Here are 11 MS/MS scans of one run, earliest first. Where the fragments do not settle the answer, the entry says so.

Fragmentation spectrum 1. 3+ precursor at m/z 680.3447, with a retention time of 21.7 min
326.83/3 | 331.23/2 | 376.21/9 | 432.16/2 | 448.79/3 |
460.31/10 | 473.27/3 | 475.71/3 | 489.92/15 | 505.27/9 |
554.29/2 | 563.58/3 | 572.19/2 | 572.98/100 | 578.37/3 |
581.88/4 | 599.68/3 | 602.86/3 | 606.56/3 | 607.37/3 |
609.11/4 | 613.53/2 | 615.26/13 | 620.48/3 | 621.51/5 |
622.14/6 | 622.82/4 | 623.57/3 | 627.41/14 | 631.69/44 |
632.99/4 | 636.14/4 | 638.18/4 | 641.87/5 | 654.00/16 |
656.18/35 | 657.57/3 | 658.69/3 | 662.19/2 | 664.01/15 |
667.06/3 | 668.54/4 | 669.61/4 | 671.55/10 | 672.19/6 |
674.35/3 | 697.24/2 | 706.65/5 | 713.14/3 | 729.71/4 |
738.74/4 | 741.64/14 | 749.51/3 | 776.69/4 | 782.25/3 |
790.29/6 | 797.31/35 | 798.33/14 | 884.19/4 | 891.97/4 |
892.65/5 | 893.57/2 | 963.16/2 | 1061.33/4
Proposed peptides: {"[TMT6plex]-TEPRPPAPS[Phospho]PPSAAAGAR": "75%"}
Fragment ions: y(9) 797.31, y(11) 1061.33, y(13)++ 615.26, y(14)++ 664.01, y(16)++ 790.29, b(1) 331.23, b(2) 460.31, b(7)++ 489.92, b(9)-H3PO4++ 572.98, a(2) 432.16, y(15)++ or y(16)-H3PO4++ 741.64, y(9) 13C 798.33

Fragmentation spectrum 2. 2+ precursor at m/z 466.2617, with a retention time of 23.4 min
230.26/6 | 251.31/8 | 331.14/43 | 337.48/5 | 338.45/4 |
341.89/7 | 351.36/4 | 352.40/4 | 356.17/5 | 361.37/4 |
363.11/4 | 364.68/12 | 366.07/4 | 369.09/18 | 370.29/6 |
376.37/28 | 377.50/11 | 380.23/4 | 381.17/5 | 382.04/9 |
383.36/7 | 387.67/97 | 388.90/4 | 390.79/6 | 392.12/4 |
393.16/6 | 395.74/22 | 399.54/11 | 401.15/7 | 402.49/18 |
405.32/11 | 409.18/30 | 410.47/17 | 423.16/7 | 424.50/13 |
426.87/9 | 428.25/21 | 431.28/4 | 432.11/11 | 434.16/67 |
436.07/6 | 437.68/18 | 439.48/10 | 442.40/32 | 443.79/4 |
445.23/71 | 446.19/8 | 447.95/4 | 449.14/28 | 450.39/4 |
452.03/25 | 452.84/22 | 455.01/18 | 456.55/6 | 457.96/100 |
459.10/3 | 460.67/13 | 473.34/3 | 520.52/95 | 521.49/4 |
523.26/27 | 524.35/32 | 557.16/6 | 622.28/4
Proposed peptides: no reliable match

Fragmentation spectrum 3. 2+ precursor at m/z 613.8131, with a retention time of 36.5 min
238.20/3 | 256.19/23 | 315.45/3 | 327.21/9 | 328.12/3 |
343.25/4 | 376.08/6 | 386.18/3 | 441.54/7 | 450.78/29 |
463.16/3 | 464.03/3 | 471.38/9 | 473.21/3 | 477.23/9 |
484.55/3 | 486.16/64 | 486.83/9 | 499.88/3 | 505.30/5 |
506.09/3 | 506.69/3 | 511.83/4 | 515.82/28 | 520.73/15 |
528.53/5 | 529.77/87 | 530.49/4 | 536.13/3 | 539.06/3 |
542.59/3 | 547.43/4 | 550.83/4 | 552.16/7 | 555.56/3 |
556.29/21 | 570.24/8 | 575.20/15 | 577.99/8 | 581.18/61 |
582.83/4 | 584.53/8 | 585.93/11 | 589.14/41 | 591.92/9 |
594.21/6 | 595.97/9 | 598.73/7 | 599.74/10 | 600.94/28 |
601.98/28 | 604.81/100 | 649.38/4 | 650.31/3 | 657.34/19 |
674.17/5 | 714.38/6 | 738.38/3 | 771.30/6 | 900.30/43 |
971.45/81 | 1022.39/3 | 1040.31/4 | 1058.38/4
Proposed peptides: unidentified

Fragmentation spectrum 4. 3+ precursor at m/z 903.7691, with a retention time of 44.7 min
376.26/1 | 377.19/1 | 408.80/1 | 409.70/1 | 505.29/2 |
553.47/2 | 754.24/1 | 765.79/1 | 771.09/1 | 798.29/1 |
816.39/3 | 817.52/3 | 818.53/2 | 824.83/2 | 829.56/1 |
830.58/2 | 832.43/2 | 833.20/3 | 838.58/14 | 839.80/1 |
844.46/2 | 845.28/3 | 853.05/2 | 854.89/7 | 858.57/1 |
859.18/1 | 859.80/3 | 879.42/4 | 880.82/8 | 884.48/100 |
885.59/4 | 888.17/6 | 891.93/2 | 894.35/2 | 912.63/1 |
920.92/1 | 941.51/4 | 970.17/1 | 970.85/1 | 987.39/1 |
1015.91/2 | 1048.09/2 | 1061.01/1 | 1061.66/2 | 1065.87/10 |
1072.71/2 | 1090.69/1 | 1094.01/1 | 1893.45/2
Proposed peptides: unassigned

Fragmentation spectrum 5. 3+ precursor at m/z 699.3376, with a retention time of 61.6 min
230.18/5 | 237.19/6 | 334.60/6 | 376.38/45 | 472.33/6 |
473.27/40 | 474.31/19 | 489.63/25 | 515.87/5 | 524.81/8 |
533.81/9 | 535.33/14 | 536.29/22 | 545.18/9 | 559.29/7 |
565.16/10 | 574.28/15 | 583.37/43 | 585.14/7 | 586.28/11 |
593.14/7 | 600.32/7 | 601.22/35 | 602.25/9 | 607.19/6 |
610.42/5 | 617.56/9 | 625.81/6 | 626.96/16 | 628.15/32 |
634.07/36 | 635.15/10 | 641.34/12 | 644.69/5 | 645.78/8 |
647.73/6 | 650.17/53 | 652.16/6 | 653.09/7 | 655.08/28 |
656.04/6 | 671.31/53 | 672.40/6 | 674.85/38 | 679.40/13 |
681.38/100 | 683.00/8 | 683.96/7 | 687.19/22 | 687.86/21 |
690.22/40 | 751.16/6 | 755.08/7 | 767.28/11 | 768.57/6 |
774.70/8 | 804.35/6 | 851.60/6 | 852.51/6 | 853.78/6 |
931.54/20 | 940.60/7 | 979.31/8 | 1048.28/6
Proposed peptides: no reliable match

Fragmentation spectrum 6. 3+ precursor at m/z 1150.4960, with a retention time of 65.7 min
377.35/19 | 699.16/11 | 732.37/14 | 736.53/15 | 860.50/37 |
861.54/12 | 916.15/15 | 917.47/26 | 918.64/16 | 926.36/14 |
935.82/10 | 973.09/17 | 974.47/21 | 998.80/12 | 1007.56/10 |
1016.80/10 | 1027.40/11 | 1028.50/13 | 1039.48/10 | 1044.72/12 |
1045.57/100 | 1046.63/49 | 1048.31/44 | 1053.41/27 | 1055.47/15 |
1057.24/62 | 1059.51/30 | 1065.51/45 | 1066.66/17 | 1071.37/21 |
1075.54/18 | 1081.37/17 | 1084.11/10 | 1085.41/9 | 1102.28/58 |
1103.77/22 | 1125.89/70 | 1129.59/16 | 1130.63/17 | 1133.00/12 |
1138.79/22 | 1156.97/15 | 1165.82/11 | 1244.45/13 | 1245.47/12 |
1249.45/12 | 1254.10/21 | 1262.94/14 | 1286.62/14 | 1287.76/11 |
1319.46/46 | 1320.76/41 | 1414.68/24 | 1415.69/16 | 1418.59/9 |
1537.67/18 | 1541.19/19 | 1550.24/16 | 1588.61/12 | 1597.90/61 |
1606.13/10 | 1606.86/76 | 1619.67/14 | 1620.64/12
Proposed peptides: {"[TMT6plex]-FPSGNQGGAGPSQGSGGGTGGSVYTEDNDDDLYG": "90%"}
Fragment ions: y(8) 926.36, y(9) 1055.47, y(11) 1319.46, y(12) 1418.59, y(15) 1619.67, b(1) 377.35, b(5) 732.37, b(6) 860.50, b(7) 917.47, b(8) 974.47, b(9) 1045.57, b(12) 1286.62, b(13) 1414.68, b(14)++ 736.53, b(19)++ 916.15, b(21)++ 973.09, b(22)++ 1016.80, b(32)++ 1606.13, b(9)-NH3 1028.50, b(22)-H2O++ 1007.56, b(23)-H2O++ 1057.24, b(6) 13C 861.54, b(7) 13C 918.64, b(9) 13C 1046.63, b(12) 13C 1287.76, b(13) 13C 1415.69, y(15) 13C 1620.64

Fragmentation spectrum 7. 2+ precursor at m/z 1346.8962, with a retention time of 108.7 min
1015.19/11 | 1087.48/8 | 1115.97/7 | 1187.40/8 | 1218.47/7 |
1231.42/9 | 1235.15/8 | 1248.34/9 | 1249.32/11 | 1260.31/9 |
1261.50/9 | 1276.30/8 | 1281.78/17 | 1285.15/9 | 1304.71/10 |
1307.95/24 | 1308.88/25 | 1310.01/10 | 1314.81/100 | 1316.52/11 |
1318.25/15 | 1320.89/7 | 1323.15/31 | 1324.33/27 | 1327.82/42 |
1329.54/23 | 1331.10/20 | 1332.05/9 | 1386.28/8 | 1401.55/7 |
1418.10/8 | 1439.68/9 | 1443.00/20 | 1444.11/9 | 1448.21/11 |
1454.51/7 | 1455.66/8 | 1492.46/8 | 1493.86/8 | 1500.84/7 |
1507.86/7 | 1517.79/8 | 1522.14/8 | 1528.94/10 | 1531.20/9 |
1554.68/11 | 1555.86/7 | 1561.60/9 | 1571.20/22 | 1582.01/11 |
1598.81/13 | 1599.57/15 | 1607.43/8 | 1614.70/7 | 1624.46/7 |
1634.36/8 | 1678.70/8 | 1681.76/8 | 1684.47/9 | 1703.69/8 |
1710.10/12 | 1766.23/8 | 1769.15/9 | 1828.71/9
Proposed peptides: no confident match

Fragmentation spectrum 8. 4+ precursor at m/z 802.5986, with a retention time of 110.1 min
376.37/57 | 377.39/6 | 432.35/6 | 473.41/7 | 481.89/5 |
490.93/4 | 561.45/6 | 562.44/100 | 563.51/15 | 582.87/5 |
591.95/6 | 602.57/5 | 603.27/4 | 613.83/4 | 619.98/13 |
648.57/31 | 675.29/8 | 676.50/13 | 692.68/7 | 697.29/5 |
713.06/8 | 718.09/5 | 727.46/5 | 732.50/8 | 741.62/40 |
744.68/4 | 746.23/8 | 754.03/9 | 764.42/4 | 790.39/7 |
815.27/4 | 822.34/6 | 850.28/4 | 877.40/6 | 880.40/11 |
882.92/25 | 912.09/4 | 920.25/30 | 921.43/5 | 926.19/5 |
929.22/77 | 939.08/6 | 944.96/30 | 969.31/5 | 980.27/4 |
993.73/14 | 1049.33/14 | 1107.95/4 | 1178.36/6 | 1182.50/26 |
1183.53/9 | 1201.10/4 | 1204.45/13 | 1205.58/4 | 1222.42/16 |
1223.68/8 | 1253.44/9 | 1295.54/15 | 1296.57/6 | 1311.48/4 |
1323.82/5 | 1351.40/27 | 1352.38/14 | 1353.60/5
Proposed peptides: {"[Acetyl]-MEEPQS[Phospho]DPSVEPPLS[Phospho]QETFSDLWK[TMT6plex]": "25%", "[Acetyl]-MEEPQS[Phospho]DPSVEPPLSQET[Phospho]FSDLWK[TMT6plex]": "25%", "[Acetyl]-MEEPQS[Phospho]DPSVEPPLSQETFS[Phospho]DLWK[TMT6plex]": "15%", "[Acetyl]-MEEPQSDPS[Phospho]VEPPLS[Phospho]QETFSDLWK[TMT6plex]": "10%"}
Localization is not certain.
Fragment ions for the first candidate: y(1) 376.37, y(2) 562.44, y(3) 675.29, y(4) 790.39, y(5) 877.40, y(12)++ 880.40, y(13)++ 929.22, y(14)++ 993.73, b(10) 1222.42, b(11) 1351.40, b(10)-H2O 1204.45, b(11)-H3PO4 1253.44, b(13)-H2O++ 764.42, y(1) 13C 377.39, y(2) 13C 563.51, b(10)-H2O 13C 1205.58, b(11) 13C 1352.38

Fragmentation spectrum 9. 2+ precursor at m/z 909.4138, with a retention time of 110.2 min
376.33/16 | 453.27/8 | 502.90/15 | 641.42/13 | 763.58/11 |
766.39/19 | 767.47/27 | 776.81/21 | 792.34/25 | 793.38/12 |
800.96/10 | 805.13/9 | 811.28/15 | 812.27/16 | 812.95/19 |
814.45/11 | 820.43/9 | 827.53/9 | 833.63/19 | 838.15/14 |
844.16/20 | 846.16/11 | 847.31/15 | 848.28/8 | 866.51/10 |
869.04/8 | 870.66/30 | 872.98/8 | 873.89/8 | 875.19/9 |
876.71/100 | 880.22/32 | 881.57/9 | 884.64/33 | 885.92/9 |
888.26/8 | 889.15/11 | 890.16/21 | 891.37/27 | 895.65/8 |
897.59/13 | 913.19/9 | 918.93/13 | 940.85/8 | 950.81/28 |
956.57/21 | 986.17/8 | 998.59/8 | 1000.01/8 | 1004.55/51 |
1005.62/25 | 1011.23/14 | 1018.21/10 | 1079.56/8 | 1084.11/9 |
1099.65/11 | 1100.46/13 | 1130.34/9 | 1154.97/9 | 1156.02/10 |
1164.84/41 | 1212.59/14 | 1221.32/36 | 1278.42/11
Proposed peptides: unknown

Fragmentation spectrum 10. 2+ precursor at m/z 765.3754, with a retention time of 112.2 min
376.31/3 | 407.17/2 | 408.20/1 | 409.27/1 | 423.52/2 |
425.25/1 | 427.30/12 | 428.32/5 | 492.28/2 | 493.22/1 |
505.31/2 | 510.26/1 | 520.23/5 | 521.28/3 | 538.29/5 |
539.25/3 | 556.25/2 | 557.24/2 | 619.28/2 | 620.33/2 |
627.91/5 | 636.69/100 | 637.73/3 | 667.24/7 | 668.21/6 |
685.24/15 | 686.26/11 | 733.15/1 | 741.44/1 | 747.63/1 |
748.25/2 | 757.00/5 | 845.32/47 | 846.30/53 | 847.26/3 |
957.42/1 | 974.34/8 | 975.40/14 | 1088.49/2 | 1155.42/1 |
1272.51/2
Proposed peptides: no peptide assigned

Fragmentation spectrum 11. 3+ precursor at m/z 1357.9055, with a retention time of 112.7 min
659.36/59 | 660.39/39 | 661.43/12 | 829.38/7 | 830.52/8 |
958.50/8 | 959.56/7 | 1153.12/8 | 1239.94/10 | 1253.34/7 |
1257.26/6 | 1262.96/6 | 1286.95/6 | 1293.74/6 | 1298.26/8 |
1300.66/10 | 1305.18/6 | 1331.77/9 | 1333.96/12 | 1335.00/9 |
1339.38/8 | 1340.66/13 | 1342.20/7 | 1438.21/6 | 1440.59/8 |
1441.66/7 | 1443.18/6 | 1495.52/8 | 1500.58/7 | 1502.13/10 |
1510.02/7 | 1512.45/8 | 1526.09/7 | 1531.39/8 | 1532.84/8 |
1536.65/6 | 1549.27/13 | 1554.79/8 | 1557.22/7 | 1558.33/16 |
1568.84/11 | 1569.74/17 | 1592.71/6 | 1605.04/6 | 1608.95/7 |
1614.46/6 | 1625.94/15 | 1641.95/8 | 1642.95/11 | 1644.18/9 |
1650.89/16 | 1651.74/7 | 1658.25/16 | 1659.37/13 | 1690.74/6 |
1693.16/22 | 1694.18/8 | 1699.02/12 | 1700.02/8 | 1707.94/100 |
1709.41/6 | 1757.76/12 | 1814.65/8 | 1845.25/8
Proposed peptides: unknown

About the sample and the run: The biological source of the sample is Homo sapiens. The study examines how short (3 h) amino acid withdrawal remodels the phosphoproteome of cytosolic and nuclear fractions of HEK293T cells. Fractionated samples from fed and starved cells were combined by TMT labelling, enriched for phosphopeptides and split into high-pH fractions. Sample details: strain: HEK293T; material: cells; extract: phosphopeptide enrichment (Fe-NTA); fraction: 4. Peptides were produced with trypsin as the protease. Note that the data were acquired on Orbitrap Fusion Lumos with CID fragmentation. Low-resolution MS/MS; allow 0.5 m/z on fragment masses.